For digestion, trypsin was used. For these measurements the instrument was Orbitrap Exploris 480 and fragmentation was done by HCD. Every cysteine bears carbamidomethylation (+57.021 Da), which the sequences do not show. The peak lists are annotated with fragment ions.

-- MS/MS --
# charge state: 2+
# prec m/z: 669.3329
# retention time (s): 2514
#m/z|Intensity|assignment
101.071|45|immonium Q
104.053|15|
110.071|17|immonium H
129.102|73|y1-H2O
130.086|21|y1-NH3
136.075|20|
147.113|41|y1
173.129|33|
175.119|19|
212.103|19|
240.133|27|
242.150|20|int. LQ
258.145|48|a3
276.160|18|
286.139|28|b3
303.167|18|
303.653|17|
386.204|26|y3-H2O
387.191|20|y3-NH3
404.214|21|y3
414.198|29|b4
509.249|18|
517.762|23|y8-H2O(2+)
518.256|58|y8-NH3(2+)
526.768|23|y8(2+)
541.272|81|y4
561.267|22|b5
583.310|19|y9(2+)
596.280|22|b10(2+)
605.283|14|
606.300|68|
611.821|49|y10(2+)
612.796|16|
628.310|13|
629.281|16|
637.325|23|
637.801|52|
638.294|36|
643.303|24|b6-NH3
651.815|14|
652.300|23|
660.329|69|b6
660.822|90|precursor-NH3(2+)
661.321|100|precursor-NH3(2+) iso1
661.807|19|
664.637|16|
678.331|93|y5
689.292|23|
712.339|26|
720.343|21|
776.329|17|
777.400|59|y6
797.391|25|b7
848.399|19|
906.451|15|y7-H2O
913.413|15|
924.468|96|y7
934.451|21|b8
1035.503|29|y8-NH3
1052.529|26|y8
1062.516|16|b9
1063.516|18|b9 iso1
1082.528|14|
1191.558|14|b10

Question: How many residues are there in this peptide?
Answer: Residue count: 11.

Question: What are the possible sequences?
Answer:
  N[Deamidated]GLQFVHHQEK, probability 99%